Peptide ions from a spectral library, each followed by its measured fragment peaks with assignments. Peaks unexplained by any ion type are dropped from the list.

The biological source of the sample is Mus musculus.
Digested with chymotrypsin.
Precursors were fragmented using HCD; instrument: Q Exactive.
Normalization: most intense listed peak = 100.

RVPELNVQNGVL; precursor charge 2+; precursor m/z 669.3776
172.070;4 int. NG
231.171;6 y2
243.108;8 int. QN
256.176;35 b2
271.139;9 int. NGV
404.734;8 b7++
482.272;18 b4
525.791;5 b9++
545.785;19 b10-NH3++
554.297;100 b10++
595.355;19 b5
709.397;42 b6
780.471;10 a7
808.468;44 b7
936.525;30 b8
1050.570;7 b9
1090.572;7 b10-NH3
1107.588;77 b10
Assignment confidence: 99%

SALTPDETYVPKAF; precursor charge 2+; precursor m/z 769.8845
131.080;6 a2
159.075;27 b2
166.085;4 y1
185.089;3 int. PD-CO
187.142;5 int. LT-CO
213.085;3 int. PD
215.137;30 int. LT
226.153;39 int. PK
272.158;36 b3
286.176;3 int. ALT
297.189;15 int. PKA
342.128;17 int. PDE
355.195;6 b4-H2O
365.218;8 y3
373.204;28 b4
443.172;4 int. TPDE
462.267;100 y4
561.335;16 y5
574.790;3 y10-H2O++
583.784;23 y10++
606.236;26 int. PDETY
634.306;4 y11++
705.301;31 int. PDETYV
724.392;4 y6
825.441;4 y7
954.485;9 y8
1059.503;5 b10-H2O
1069.520;4 y9
1166.567;63 y10
1267.617;12 y11
Assignment confidence: 99%

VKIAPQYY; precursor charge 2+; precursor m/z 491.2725
136.075;100 immonium Y
182.081;38 y1
226.118;45 int. PQ
228.170;4 b2
297.156;2 int. APQ
313.222;10 int. KIA
323.245;3 b3-H2O
341.253;3 b3
345.144;16 y2
389.181;14 int. PQY
412.293;12 b4
455.192;3 y3-H2O
553.228;7 y4-NH3
570.256;12 y4
609.408;3 a6
637.400;14 b6
Assignment confidence: 99%

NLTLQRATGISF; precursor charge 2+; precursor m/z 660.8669
166.086;69 y1
200.139;96 a2
228.134;50 b2
235.106;7 y2-H2O
253.117;100 y2
311.170;15 b3-H2O
329.182;6 b3
751.395;7 y7
879.475;14 y8
898.515;13 b8
955.534;38 b9
992.555;29 y9
1040.623;50 a10
1068.611;55 b10
1093.594;68 y10
Assignment confidence: 99%